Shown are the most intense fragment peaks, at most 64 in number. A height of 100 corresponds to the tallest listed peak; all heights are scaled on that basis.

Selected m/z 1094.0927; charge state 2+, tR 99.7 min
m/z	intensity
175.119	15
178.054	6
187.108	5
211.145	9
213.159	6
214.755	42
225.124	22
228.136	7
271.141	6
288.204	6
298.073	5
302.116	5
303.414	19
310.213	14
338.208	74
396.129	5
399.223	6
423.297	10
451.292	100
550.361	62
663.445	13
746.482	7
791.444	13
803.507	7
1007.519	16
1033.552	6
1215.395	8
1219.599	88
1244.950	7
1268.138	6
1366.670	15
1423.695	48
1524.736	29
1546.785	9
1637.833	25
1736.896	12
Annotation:
m/z 175.119: y1 +R
m/z 288.204: y2 +L
m/z 791.444: y7
m/z 1007.519: y9 +TD
m/z 1219.599: y11 +PD
m/z 1366.670: y12 +F
m/z 1423.695: y13 +G
m/z 1524.736: y14 +T
m/z 1637.833: y15 +L
m/z 1736.896: y16 +V
m/z 225.124: b2 +[Formyl]-VP
m/z 338.208: b3 +L
m/z 451.292: b4 +I
m/z 550.361: b5 +V
m/z 663.445: b6 +L
m/z 746.482: b7-H2O
m/z 803.507: b8-H2O
m/z 310.213: a3
m/z 423.297: a4
m/z 211.145: internal-PL
m/z 213.159: internal-IV
Proposed peptide: [Formyl]-VPLIVLTGFPDTDMATSLLR
Confidence in the match: strong
Monoisotopic mass: 2186.1657 Da
Matched intensity: 81%
Cleavages seen: 12 of 19
Protein's organism: Candidatus Nitrospira
Residues whose order the peaks leave open: V1-P2, P10-D11, T12-D13, M14-L18

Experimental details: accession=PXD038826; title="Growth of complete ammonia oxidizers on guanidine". This one is from Candidatus Nitrospira inopinata. The protease used was trypsin. Precursors were fragmented using HCD; instrument: Q Exactive HF.